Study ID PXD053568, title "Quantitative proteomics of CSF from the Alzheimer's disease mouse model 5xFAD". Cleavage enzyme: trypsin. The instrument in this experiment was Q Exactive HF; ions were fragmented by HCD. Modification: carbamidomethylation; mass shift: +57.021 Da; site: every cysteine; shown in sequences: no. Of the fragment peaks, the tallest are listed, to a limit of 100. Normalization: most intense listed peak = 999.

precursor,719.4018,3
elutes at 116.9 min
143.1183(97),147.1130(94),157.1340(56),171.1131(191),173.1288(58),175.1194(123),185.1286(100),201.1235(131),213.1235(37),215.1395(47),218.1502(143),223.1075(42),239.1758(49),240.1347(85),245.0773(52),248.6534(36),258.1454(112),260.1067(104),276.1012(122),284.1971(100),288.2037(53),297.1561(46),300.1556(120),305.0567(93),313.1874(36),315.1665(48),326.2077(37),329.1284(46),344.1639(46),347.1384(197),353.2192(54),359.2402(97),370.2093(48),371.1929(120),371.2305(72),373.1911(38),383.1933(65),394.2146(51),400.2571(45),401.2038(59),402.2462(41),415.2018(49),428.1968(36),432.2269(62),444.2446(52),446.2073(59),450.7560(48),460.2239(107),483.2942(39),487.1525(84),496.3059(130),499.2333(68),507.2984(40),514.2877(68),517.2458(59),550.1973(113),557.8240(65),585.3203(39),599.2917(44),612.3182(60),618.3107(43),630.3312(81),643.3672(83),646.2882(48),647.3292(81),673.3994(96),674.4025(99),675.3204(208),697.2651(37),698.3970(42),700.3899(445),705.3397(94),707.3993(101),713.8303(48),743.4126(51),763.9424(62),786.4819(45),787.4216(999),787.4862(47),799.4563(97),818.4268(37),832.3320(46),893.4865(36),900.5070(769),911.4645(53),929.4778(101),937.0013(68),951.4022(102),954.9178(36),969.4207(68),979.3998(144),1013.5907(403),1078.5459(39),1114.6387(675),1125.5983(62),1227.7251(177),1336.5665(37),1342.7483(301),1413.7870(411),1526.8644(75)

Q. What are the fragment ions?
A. 175.12 -> y1 +R; 288.20 -> y2 +L; 359.24 -> y3 +A; 248.65 -> y4++ +H; 643.37 -> y5 +F; 700.39 -> y6 +G; 787.42 -> y7 +S; 394.21 -> y7++; 900.51 -> y8 +L; 450.76 -> y8++; 1013.59 -> y9 +L; 507.30 -> y9++; 1114.64 -> y10 +T; 557.82 -> y10++; 1227.73 -> y11 +I; 1342.75 -> y12 +D; 1413.79 -> y13 +A; 707.40 -> y13++; 1526.86 -> y14 +I; 763.94 -> y14++; 799.46 -> y15++ +A; 893.49 -> y17++ +GM; 937.00 -> y18++ +S; 171.11 -> b2 +LG; 284.20 -> b3 +L; 371.23 -> b4 +S; 630.33 -> b7 +GMA; 743.41 -> b8 +I; 929.48 -> b10 +AD; 698.40 -> y13-H2O++; 353.22 -> b4-H2O; 612.32 -> b7-H2O; 911.46 -> b10-H2O; 1125.60 -> b12-H2O; 143.12 -> a2; 157.13 -> int AI-CO; 173.13 -> int LS-CO; 185.13 -> int AI; 201.12 -> int LS; 215.14 -> int IT; 240.13 -> int GLS-H2O; 258.15 -> int GLS; 260.11 -> int GMA; 276.10 -> int SGM; 300.16 -> int IAD; 315.17 -> int GLSG; 347.14 -> int SGMA; 371.19 -> int AIAD; 373.19 -> int GMAI; 401.20 -> int ADIT

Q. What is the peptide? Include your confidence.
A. LGLSGMAIADITLLSGFHALR, near certain

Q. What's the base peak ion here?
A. m/z 787.4216 is labelled y7, which refers to the last 7 residues (SGFHALR), charge 1+.

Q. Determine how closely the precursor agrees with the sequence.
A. The error is +0.6 ppm relative to the theoretical m/z of 719.4014.